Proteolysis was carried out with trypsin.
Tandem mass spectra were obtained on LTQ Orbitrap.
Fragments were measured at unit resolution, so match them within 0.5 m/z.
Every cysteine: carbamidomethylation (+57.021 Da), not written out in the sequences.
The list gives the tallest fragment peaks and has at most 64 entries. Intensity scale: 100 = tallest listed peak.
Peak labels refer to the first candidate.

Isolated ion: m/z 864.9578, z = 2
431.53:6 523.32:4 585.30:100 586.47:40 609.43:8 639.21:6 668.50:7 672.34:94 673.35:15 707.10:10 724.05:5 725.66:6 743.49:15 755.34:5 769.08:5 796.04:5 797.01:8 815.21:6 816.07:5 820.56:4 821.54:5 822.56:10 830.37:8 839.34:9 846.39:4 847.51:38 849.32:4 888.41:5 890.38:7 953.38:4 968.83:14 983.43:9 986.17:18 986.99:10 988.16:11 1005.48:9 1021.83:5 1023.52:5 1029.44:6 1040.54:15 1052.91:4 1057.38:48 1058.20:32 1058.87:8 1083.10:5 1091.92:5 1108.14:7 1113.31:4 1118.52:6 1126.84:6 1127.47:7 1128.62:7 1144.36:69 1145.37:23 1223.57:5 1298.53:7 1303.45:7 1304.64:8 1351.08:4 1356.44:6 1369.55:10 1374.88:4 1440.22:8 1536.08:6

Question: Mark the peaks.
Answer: 585.30 [y6] | 672.34 [y7] | 743.49 [y8] | 890.38 [y9] | 1005.48 [y10] | 1118.52 [y11] | 1303.45 [y13] | 839.34 [b9] | 1057.38 [b11] | 1144.36 [b12] | 1298.53 [b14] | 1369.55 [b15] | 523.32 [b6-NH3] | 821.54 [b9-H2O] | 822.56 [b9-NH3] | 1040.54 [b11-NH3] | 1127.47 [b12-NH3] | 1223.57 [b13-H2O] | 586.47 [y6 isotope] | 673.35 [y7 isotope] | 1058.20 [b11 isotope] | 1145.37 [b12 isotope]

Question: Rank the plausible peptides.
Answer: AVLAANALDFASPGAANR [0.99]